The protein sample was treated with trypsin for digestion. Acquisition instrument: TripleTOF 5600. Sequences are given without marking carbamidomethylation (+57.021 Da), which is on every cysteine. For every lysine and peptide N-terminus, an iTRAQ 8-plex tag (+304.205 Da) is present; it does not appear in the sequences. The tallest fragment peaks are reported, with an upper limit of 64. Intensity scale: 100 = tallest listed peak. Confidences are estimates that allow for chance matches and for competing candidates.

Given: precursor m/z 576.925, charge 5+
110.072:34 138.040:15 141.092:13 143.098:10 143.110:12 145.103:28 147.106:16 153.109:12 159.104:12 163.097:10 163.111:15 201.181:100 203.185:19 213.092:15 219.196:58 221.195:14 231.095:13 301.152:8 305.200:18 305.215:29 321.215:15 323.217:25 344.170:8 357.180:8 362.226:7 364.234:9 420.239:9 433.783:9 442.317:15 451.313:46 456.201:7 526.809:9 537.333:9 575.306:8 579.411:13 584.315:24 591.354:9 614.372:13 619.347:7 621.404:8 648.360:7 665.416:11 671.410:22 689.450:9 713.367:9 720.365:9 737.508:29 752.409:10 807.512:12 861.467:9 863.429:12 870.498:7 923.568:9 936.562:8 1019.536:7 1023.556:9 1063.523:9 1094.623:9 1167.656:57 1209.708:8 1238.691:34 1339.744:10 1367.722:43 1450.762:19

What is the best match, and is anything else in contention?
- KEGEDAETATEEVKK 99%

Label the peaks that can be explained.
1167.656 is b5, 451.313 is y1, 1367.722 is b7, 1238.691 is b6, 737.508 is b1, 584.315 is b5 2+, 671.410 is y6 2+, 1450.762 is b8-H2O, 442.317 is y2 2+, 526.809 is b4 2+, 923.568 is b3, 433.783 is b2 2+